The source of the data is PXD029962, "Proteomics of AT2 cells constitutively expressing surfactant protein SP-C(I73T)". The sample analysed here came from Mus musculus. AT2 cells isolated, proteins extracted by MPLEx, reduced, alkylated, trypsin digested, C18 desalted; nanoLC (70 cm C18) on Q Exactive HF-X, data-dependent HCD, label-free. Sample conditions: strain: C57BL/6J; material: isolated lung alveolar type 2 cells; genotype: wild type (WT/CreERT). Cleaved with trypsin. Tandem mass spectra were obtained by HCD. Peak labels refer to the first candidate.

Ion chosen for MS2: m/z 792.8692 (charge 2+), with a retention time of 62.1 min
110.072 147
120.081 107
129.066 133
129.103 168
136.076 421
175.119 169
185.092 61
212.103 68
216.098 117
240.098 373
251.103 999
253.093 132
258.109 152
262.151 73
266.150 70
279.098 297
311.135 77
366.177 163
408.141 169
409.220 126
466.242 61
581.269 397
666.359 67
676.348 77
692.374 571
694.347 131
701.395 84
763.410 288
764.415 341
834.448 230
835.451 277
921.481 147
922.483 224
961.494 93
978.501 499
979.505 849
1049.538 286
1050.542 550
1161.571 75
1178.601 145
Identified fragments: 251.103 a2; 692.374 y6; 978.501 y10; 136.076 Y immonium; 240.098 internal EQ-H2O; 279.098 b2; 763.410 y7; 1049.538 y11; 834.448 y8; 175.119 y1; 408.141 b3; 258.109 internal EQ; 921.481 y9; 129.066 internal AG; 409.220 y3; 216.098 internal AGS; 120.081 F immonium; 262.151 y2; 185.092 internal PS
Putative IDs: {"DYEQAGSAAPSVFSR": "99%"}
Precursor mass error: +1.4 ppm
Intensity explained: 55%
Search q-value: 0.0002
Protein match: Musculoskeletal embryonic nuclear protein 1 (Mustn1, Q99JI1)
Position in protein: 46-60
Precursor neutral mass: 1583.724 Da
Residues whose order the peaks leave open: D1-Y2, P10-V12